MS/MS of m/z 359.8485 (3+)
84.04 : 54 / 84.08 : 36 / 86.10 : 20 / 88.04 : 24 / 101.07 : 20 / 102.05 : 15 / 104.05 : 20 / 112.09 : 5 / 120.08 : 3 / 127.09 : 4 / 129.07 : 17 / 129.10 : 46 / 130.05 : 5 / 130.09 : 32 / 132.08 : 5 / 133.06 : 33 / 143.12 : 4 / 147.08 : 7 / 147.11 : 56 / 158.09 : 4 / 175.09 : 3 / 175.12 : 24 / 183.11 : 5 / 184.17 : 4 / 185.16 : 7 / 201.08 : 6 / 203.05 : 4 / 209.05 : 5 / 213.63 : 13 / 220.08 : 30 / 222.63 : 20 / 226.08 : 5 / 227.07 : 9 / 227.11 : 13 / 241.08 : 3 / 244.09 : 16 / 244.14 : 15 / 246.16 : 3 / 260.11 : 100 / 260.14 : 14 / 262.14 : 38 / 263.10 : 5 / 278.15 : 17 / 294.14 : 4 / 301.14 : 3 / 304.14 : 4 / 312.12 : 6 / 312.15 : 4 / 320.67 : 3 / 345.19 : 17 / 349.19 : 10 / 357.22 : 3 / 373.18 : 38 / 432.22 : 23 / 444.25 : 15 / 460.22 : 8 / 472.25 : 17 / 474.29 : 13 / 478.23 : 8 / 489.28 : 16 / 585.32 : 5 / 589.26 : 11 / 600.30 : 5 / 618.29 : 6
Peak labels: 84.04 E-H2O immonium, 84.08 K-NH3 immonium, 101.07 Q immonium, 102.05 E immonium, 104.05 M immonium, 112.09 R-NH3 immonium, 129.10 y(1)-H2O, 130.09 y(1)-NH3, 147.11 y(1), 227.11 b(2)-NH3, 244.14 b(2), 260.14 y(2)-H2O, 278.15 y(2), 345.19 a(3), 349.19 y(3), 373.18 b(3), 444.25 a(4), 460.22 y(4)-H2O, 472.25 b(4), 478.23 y(4), 589.26 y(5)-NH3, 600.30 b(5)
Best candidate: SREVQEAMK
ID confidence: confident
Modifications: none | Bonds covered: 7 of 8 | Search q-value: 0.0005 | Protein's organism: Nitrospira moscoviensis | Order not fixed by the main ion series: S1-R2

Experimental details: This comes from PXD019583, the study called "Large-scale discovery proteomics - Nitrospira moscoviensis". Sample origin: Nitrospira moscoviensis. Sample conditions: run type: fraction series; strain: M-1; genome: NZ_CP011801.1; material: cells; medium: NOB mineral salts medium with nitrite; setting: membrane bioreactor, steady state; extract: soluble protein fraction, high pH reversed-phase fractionated; fraction: high pH fraction 1. Digestion protease: trypsin. Source instrument: Q Exactive.